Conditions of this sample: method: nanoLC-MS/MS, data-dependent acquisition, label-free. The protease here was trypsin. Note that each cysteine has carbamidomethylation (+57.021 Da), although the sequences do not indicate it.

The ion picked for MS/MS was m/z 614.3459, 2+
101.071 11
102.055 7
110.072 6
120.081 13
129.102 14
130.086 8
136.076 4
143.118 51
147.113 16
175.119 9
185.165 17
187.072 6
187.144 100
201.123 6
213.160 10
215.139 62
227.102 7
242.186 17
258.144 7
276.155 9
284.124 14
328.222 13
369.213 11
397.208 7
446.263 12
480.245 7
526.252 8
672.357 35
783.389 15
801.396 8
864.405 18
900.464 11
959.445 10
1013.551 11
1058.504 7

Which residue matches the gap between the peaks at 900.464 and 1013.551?
A gap of 113.087 fits leucine or isoleucine (L/I), residue mass 113.084.

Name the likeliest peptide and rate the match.
TLLVEPEGIEK
ID confidence: almost certain

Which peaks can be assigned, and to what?
y1 147.113 | y2 276.155 | y4 446.263 | y6 672.357 | y7 801.396 | y8 900.464 | y9 1013.551 | b2 215.139 | b3 328.222 | y1-H2O 129.102 | y1-NH3 130.086 | y2-H2O 258.144 | y7-H2O 783.389 | a2 187.144 | int LV-CO 185.165 | int EG 187.072 | int LV 213.160 | int EP 227.102 | int PEG 284.124 | int PEGI 397.208 | int PEGIE 526.252 | imm E 102.055